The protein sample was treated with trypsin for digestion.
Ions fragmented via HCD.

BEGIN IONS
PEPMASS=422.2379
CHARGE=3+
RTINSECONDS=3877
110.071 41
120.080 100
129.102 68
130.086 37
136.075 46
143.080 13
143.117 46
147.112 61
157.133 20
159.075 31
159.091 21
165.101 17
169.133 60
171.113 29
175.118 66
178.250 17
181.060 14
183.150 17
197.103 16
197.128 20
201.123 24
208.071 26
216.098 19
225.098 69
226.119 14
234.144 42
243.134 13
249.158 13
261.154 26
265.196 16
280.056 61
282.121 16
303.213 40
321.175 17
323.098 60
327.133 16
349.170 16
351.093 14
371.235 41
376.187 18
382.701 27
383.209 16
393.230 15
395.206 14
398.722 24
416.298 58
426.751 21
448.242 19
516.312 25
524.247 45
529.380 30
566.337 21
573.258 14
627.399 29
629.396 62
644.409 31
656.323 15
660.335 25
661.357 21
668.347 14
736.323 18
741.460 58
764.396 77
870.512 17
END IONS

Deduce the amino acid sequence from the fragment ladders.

The 3+ precursor ion, m/z 422.2379, has neutral mass 1263.692 Da.

In the y series, reading runs from the C-terminus and begins at water plus a proton (19.018):
y1 175.118: +156.100 = R
y2 303.213: +128.095 = K
y3 416.298: +113.085 = L/I
y4 529.380: +113.082 = L/I
y5 644.409: +115.029 = D
y6 741.460: +97.051 = P
y7 870.512: +129.052 = E
Step from the final y ion to the whole peptide (MH+): 394.19 = a gap of unknown composition

b series from the N-terminal end, starting value H+ (1.007):
b2 225.098: +224.091 = a gap (could be H + S, in either order)
b3 282.121: +57.023 = G
b4 395.206: +113.085 = L/I
b5 524.247: +129.041 = E
b7 736.323: +212.076 = a gap (could be D + P, in either order)

Result: <224.091>GLEPDLLKR, incomplete where a mass is shown. L = Leu or Ile.

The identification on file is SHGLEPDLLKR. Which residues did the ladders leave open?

224.091: SH, 224.091 by calculation
The whole peptide comes to 1263.694 Da, against 1263.692 measured.

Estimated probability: 99%
Peak labels: 110.071 (imm H), 175.118 (y1), 197.103 (a2), 225.098 (b2), 265.196 (y4(2+)), 282.121 (b3), 303.213 (y2), 371.235 (y6(2+)), 393.230 (y10(3+)), 395.206 (b4), 416.298 (y3), 426.751 (y7-18(2+)), 524.247 (b5), 529.380 (y4), 644.409 (y5), 736.323 (b7), 741.460 (y6), 870.512 (y7)